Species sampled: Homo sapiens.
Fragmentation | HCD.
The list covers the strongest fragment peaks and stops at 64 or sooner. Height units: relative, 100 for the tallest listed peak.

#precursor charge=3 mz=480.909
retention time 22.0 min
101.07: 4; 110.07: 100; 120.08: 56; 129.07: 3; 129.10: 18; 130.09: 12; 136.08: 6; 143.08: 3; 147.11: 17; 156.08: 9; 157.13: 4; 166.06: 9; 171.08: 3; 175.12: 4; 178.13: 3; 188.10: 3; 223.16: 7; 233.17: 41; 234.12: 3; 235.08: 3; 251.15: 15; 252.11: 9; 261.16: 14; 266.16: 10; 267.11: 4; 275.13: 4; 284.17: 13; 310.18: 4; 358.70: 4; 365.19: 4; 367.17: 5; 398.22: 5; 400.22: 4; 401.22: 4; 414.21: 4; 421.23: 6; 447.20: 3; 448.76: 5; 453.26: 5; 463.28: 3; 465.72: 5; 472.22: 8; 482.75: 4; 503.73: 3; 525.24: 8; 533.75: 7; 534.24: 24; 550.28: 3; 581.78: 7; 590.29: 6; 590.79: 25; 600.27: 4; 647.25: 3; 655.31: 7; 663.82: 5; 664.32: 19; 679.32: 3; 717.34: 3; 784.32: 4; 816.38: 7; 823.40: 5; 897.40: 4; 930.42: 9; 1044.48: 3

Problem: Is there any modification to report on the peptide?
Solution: Yes, specifically deamidation on Q8.

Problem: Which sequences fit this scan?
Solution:
  LFIHNHEQ[Deamidated]HHK [0.99]

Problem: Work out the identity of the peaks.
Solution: 147.11 -> y1; 284.17 -> y2; 421.23 -> y3; 550.28 -> y4; 679.32 -> y5; 816.38 -> y6; 930.42 -> y7; 465.72 -> y7++; 534.24 -> y8++; 590.79 -> y9++; 664.32 -> y10++; 261.16 -> b2; 129.10 -> y1-H2O; 130.09 -> y1-NH3; 266.16 -> y2-H2O; 525.24 -> y8-H2O++; 581.78 -> y9-H2O++; 655.31 -> y10-H2O++; 233.17 -> a2; 223.16 -> internal IH-CO; 251.15 -> internal IH; 252.11 -> internal HN; 267.11 -> internal HE; 275.13 -> internal HH; 398.22 -> internal FIH; 110.07 -> imm H; 120.08 -> imm F

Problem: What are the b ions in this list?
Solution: b2.

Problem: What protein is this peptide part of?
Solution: Procollagen-lysine,2-oxoglutarate 5-dioxygenase 1 (PLOD1, Q02809), residues 320 to 330.

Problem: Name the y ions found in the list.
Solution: y1, y2, y3, y4, y5, y6, y7, y8, y9 and y10.